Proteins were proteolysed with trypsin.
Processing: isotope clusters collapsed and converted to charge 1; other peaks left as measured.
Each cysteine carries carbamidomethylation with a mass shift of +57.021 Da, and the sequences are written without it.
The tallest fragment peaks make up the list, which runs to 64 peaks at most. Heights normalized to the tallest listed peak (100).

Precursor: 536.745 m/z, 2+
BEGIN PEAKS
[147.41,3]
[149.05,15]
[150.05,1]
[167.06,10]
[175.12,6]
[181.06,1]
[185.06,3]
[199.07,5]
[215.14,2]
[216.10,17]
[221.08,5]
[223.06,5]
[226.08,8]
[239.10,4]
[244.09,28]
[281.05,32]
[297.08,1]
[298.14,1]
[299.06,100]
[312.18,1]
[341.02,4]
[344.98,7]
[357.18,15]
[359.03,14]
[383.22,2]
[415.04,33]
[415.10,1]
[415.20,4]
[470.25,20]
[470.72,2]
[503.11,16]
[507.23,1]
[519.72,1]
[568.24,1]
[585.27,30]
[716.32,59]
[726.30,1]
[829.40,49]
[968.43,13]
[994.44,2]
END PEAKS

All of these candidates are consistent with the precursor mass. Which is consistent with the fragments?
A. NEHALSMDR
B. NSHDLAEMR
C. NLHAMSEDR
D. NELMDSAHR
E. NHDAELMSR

Pick D, NELMDSAHR. Matched fragment ions of the b and y series: 4 for A, 1 for B, 1 for C, 10 for D and 1 for E.

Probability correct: 99%
Fragment annotation: 175.12: y1+ | 216.10: a2+ | 226.08: b2-H2O+ | 244.09: b2+ | 312.18: y2+ | 357.18: b3+ | 383.22: y3+ | 415.20: y7++ | 470.25: y4+ | 470.72: y8-H2O++ | 585.27: y5+ | 716.32: y6+ | 829.40: y7+